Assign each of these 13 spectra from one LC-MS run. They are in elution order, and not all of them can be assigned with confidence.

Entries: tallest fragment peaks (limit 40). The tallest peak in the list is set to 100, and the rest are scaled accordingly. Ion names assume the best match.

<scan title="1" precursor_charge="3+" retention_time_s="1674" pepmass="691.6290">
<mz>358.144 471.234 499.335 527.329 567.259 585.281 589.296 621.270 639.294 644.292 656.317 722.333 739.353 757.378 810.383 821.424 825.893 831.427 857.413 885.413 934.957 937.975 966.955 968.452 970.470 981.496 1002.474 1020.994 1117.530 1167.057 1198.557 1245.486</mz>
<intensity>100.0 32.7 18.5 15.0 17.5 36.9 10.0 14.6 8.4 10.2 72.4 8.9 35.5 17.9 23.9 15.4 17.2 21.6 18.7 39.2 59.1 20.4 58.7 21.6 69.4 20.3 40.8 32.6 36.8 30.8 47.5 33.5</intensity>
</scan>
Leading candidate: unidentified

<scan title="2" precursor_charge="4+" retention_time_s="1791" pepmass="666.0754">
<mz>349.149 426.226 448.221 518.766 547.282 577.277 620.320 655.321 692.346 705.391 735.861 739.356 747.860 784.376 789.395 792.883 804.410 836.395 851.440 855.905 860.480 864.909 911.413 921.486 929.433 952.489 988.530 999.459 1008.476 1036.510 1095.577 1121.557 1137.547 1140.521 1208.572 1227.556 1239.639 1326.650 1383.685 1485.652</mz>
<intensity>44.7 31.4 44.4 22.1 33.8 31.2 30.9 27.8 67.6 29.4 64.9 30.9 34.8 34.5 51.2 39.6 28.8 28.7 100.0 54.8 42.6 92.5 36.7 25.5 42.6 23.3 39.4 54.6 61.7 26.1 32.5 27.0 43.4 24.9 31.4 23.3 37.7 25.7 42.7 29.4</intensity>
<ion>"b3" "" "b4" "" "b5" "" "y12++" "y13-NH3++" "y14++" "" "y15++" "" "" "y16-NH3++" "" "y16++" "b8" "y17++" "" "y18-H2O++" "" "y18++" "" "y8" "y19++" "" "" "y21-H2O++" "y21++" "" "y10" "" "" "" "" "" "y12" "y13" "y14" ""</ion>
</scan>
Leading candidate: AYNVVVSAEGSNSGSGSSSSEAYKVPK 99%
Mods: none
Monoisotopic mass: 2660.2566 Da
Intensity explained: 57%
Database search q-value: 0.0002

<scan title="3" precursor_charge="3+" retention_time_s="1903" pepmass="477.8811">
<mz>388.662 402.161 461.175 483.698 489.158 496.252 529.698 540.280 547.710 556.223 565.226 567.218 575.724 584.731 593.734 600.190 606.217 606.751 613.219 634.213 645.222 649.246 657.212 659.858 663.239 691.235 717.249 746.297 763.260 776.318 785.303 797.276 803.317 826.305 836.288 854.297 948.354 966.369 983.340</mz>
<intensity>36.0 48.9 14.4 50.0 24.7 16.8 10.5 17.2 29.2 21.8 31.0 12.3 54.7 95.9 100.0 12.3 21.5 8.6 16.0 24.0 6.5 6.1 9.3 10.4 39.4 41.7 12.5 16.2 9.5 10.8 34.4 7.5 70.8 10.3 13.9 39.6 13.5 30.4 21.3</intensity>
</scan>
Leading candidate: not identified

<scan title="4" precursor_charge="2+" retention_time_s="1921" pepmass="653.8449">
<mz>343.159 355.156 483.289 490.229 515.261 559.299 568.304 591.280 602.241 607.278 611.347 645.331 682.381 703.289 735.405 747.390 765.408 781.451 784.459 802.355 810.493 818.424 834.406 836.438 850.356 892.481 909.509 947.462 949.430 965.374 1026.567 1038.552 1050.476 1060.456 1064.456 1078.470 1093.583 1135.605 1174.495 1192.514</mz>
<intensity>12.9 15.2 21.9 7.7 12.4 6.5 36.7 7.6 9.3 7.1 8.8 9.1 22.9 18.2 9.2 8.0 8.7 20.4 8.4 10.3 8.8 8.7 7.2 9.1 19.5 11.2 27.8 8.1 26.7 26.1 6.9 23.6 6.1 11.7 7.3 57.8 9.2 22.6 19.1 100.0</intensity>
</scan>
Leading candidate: unidentified

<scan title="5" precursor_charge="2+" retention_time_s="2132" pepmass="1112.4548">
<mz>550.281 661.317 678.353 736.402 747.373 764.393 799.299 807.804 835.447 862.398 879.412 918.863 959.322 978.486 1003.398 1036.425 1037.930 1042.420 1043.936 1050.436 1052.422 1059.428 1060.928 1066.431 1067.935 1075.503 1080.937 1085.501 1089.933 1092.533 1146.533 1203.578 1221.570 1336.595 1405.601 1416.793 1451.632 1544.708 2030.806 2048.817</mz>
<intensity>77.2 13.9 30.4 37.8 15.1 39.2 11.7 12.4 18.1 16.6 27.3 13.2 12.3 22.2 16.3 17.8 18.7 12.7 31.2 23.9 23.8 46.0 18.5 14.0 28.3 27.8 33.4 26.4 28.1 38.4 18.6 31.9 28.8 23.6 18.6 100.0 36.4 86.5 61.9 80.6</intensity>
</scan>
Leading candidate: unknown

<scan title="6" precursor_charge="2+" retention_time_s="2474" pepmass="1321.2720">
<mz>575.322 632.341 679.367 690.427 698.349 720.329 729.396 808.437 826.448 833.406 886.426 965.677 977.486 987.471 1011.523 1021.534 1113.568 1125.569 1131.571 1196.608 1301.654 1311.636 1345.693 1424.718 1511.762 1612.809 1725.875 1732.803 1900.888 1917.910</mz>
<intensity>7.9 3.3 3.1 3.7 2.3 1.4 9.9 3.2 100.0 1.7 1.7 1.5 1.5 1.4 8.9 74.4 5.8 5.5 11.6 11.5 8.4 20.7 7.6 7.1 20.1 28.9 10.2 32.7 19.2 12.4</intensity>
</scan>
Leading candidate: unassigned

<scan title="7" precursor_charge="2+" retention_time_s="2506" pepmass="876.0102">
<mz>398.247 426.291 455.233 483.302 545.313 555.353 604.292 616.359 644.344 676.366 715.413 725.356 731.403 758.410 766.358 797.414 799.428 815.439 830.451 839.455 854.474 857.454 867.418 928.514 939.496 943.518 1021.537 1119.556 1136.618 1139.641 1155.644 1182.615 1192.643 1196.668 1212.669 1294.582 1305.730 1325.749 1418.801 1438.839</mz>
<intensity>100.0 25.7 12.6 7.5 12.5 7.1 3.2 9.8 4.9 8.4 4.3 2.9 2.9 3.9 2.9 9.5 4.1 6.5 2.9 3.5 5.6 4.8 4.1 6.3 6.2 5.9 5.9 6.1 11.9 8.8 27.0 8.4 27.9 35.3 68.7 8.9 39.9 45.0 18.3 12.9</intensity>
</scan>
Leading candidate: unknown

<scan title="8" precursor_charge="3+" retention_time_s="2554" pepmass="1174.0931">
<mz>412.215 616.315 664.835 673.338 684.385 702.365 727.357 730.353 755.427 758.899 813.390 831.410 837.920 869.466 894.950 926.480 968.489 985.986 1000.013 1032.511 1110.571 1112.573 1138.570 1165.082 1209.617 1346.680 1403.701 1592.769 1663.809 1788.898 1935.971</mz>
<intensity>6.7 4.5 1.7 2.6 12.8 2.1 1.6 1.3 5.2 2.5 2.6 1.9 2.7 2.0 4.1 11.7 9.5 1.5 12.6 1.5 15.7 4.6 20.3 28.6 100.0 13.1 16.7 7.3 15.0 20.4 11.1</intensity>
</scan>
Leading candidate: no peptide assigned

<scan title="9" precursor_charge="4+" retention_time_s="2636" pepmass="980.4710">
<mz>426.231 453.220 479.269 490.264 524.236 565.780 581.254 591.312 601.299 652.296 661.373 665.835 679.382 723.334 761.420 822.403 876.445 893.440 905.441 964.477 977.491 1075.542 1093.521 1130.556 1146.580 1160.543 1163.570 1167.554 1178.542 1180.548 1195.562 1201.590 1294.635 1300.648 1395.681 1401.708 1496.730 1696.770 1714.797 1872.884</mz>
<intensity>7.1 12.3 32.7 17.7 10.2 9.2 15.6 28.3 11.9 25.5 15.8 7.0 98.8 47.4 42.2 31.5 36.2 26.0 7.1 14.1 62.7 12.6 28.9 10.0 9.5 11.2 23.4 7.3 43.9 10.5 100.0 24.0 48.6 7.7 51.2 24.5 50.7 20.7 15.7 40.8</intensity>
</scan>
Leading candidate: unknown

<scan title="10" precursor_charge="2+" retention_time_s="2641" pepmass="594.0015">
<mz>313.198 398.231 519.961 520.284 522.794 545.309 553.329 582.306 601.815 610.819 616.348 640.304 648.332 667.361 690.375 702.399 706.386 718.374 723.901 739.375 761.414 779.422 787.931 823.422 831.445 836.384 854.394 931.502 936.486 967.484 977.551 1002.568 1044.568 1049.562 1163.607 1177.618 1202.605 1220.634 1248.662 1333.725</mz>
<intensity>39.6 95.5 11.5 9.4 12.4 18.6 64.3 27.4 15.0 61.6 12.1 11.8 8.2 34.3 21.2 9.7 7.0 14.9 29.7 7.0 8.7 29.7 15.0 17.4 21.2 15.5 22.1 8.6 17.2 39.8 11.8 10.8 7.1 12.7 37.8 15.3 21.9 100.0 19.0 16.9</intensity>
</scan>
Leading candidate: unidentified

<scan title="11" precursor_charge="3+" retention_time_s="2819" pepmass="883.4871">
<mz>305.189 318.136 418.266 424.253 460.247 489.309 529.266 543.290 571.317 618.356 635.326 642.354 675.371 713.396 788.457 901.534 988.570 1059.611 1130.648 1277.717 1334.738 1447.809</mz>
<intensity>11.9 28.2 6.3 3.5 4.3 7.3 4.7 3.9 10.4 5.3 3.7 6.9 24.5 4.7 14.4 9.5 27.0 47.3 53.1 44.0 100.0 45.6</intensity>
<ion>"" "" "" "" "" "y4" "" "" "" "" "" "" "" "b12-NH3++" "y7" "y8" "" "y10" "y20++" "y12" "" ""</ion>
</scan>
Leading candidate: FLQRNLTVYHVAFSALADLKDVK 90%
Mods: none
Monoisotopic mass: 2647.4486 Da
Intensity explained: 39%
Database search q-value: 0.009

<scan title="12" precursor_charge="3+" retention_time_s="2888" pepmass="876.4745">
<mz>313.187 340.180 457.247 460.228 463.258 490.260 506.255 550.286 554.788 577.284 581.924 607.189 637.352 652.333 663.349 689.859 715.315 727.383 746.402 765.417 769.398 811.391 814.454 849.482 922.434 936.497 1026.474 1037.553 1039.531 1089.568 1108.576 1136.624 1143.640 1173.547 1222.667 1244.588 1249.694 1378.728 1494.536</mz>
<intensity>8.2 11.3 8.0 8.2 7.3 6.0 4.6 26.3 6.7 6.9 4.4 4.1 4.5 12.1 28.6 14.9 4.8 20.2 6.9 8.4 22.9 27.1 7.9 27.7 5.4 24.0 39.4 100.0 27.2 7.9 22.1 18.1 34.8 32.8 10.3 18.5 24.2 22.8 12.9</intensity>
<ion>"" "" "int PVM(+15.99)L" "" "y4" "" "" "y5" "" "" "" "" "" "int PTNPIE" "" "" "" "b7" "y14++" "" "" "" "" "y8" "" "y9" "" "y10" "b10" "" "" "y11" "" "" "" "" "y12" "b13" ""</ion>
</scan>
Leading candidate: NGVPVM(+15.99)LPTNPIELVTSSVLSTQSK 90%
Mods: oxidation on M6
Monoisotopic mass: 2626.3888 Da
Intensity explained: 47%
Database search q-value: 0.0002
Probably co-isolated: LKLELAQFAELEAFSQFSSDLDK [z=3] - y5 577.284, y7 811.391, y9 1026.474, b10 1143.640, y10 1173.547, y11 1244.588

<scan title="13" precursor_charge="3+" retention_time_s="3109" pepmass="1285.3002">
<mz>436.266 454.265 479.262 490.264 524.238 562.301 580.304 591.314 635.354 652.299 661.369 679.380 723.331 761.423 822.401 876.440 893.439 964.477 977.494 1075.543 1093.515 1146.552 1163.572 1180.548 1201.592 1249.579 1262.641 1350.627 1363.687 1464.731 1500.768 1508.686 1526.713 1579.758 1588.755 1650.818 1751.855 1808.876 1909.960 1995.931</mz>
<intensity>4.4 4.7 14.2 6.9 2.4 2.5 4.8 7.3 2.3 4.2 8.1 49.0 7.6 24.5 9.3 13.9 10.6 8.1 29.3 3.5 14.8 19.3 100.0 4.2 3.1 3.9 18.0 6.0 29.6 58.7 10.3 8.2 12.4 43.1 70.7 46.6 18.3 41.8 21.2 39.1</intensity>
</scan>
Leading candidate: unknown

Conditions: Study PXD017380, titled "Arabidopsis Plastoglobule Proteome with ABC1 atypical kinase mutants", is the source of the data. Biological source: Arabidopsis thaliana. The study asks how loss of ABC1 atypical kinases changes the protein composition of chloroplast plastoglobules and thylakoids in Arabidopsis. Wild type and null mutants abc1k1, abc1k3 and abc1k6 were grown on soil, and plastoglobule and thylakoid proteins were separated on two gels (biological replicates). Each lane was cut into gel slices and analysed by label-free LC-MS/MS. Recorded for this sample: strain: Col-0; time: 2.5 weeks growth; medium: soil, 16 hour photoperiod. The enzyme used for digestion was trypsin. The instrument used was Q Exactive.